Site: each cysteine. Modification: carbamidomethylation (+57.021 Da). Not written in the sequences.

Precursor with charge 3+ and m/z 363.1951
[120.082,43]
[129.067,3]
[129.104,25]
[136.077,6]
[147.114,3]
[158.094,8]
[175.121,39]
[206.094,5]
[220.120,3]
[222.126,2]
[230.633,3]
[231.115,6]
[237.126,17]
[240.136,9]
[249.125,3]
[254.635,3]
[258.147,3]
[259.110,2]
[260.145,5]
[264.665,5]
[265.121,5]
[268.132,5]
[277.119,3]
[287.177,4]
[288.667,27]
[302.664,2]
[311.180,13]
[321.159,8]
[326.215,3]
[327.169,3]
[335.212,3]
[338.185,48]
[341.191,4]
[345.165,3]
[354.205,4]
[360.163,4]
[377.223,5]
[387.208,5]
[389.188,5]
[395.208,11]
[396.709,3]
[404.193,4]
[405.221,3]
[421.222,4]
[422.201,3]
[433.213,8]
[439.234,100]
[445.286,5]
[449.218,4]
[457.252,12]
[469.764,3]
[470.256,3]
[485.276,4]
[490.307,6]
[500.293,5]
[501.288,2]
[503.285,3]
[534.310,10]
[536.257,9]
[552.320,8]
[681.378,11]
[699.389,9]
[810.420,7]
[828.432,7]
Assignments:
439.234: y3
338.185: y2
120.082: imm. F
175.121: y1
237.126: int TY-CO
681.378: y5-H2O
534.310: y4-H2O
699.389: y5
536.257: b4
240.136: int KE-H2O
552.320: y4
321.159: y2-NH3
158.094: y1-NH3
810.420: y6-H2O
828.432: y6
136.077: imm. Y
260.145: b2
265.121: int TY
389.188: b3
421.222: y3-H2O
341.191: y5-H2O++
220.120: y3++
249.125: int EF-CO
258.147: int KE
469.764: y7-H2O++
277.119: int EF
470.256: y7-NH3++
259.110: int EF-H2O
Best candidate: MKEFLTYR
Assignment confidence: confident, 99%
Other possibilities: none close
Modifications: none
Chemical formula: C50H78N12O13S
Monoisotopic mass: 1086.5532 Da
Intensity explained: 64%
Bond coverage: 6 of 7
Source protein: WD repeat and SOCS box-containing protein 2 (WSB2, Q9NYS7)
Location: 395-402
Protein's organism: Homo sapiens
Precursor neutral mass: 1086.563 Da
Residues the ladder does not order: M1-K2

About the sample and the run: Sample species: Homo sapiens. The peptides come from proteins digested with trypsin. Fragmentation | HCD.